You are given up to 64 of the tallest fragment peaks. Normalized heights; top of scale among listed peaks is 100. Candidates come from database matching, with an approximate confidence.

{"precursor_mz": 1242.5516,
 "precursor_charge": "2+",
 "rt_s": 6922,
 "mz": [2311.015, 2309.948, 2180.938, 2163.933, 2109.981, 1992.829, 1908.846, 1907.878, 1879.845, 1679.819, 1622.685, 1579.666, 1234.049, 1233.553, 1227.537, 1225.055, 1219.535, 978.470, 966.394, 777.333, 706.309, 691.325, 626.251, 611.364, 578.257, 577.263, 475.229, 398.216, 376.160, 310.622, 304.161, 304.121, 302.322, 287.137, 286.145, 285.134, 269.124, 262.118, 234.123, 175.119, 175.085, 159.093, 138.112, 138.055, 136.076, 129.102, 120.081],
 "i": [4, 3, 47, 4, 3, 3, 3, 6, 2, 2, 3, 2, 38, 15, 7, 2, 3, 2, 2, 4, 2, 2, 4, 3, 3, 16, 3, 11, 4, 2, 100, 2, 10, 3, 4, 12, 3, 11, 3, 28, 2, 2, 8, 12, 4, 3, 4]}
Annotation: y1 +R = 175.119, y2 +E = 304.161, y5 +ASD = 577.263, y6 +E = 706.309, y7 +A = 777.333, b2 +NF = 262.118, b3 +N = 376.160, b4 +V = 475.229, b5 +E[+21.9819] = 626.251, b16 = 1907.878, b19 +ASD = 2180.938, y2-NH3 = 287.137, y17-NH3 = 1992.829, b19-NH3 = 2163.933, a2 = 234.123, a16 = 1879.845, precursor-H2O 2+ = 1233.553, precursor-NH3 2+ = 1234.049, imm. F = 120.081, imm. Y = 136.076, imm. W = 159.093
Peptide: NFNVEQISGYWFSIAEASDER with a sodium ion in place of a proton (+21.982 Da); the site is not settled (confidence 40%)

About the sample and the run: Species of origin: Mus musculus. Recorded for this sample: material: urine; treatment: untreated (before hormone pellet); time: 0 weeks. Digestion was done with trypsin. The instrument in this experiment was Q Exactive; ions were fragmented by HCD.